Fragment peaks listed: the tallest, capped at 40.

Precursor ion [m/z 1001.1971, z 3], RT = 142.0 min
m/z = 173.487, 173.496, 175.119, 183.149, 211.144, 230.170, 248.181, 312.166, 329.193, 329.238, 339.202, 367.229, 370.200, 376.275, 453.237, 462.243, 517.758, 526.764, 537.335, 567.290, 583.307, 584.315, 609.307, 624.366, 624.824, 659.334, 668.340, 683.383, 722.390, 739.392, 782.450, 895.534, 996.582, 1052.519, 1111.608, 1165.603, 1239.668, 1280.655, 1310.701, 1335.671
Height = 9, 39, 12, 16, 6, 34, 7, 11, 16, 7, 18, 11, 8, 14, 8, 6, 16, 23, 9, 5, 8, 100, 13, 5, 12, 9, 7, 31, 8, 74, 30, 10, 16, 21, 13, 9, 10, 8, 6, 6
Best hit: (tmt)-HGLSDPSEITSPIQAQDTIVVPSAPGR, 0.99
Calculated monoisotopic mass: 3000.5719 Da; Error: -0.8 ppm; Share of listed intensity explained: 84%; Cleavages seen: 17 of 26; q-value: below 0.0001
Matched peaks: [(175.119, "y1"), (183.149, "internal PI-CO"), (211.144, "internal PI"), (230.170, "tag ion"), (312.166, "y3-NH3"), (329.193, "y3"), (339.202, "internal PIQ"), (367.229, "b1"), (370.200, "b5^2"), (453.237, "b7-H2O^2"), (462.243, "b7^2"), (517.758, "b8-H2O^2"), (526.764, "b8^2"), (537.335, "b3"), (567.290, "y6-NH3"), (583.307, "b9^2"), (584.315, "y6"), (624.366, "b4"), (624.824, "b10-H2O^2"), (668.340, "b11-H2O^2"), (683.383, "y7"), (739.392, "b5"), (782.450, "y8"), (895.534, "y9"), (996.582, "y10"), (1052.519, "b8"), (1111.608, "y11"), (1165.603, "b9"), (1239.668, "y12"), (1280.655, "y25-H2O^2"), (1310.701, "y13"), (1335.671, "b11-H2O")]

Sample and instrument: The sample analysed here came from Sus scrofa domesticus. Experimental condition: strain: Large White; material: myocardial tissue. Digestion: trypsin. How were the spectra acquired? On Orbitrap Fusion, using HCD.